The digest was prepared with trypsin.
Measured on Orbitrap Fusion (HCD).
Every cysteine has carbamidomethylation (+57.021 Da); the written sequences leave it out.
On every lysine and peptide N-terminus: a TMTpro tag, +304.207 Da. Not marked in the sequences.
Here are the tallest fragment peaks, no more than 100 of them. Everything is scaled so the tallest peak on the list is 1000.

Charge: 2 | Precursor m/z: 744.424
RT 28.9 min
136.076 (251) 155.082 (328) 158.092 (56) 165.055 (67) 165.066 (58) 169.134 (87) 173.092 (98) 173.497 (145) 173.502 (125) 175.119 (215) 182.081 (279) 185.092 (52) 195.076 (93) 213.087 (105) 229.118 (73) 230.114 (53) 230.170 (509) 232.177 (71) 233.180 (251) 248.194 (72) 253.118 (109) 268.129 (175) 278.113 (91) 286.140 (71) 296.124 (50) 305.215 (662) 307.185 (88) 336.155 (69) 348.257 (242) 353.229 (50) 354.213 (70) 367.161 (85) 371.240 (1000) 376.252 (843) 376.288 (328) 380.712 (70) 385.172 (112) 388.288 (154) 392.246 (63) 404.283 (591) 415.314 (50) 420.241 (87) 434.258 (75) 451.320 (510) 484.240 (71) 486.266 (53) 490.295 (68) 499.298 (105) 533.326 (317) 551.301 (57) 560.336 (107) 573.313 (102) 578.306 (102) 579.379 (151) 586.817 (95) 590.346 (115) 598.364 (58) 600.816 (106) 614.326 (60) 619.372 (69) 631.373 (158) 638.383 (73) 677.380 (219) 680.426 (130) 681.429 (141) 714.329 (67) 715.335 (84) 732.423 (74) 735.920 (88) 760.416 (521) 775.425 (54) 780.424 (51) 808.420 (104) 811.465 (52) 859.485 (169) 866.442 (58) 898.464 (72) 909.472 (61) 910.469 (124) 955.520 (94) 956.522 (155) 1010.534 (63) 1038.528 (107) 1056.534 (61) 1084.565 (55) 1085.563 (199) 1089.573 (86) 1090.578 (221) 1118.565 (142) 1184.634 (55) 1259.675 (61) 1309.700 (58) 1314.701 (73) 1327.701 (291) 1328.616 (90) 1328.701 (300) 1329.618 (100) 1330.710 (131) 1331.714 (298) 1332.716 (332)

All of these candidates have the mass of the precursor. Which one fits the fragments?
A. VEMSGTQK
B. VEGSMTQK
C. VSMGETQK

It is B, VEGSMTQK.

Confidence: confident
Marked peaks: 451.320 y_1 | 579.379 y_2 | 680.426 y_3 | 811.465 y_4 | 955.520 y_6 | 1084.565 y_7 | 404.283 b_1 | 533.326 b_2 | 590.346 b_3 | 677.380 b_4 | 808.420 b_5 | 909.472 b_6 | 376.288 a_1 | 780.424 a_5 | 305.215 cleaved tag